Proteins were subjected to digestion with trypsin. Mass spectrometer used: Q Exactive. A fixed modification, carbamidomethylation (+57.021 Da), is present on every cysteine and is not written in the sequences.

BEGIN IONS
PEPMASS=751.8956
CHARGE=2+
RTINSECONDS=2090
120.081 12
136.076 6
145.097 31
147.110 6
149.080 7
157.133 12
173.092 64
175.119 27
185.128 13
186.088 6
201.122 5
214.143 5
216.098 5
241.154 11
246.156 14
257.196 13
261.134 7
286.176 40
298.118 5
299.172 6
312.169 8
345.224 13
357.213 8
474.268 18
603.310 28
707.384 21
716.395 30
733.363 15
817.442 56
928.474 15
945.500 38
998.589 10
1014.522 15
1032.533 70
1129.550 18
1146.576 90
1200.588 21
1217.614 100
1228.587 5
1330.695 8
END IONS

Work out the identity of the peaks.
175.119 -> y1 +R | 246.156 -> y2 +A | 345.224 -> y3 +V | 474.268 -> y4 +E | 603.310 -> y5 +E | 716.395 -> y6 +L | 817.442 -> y7 +T | 945.500 -> y8 +Q | 1032.533 -> y9 +S | 1146.576 -> y10 +N | 1217.614 -> y11 +A | 1330.695 -> y12 +I | 173.092 -> b2 +TA | 286.176 -> b3 +I | 357.213 -> b4 +A | 928.474 -> y8-17 | 1014.522 -> y9-18 | 1129.550 -> y10-17 | 1200.588 -> y11-17 | 145.097 -> a2 | 157.133 -> internal AI-28 | 185.128 -> internal AI | 186.088 -> internal AN | 216.098 -> internal SQ | 299.172 -> internal IAN

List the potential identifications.
TAIANSQTLEEVAR
How sure: 99%
Also possible: none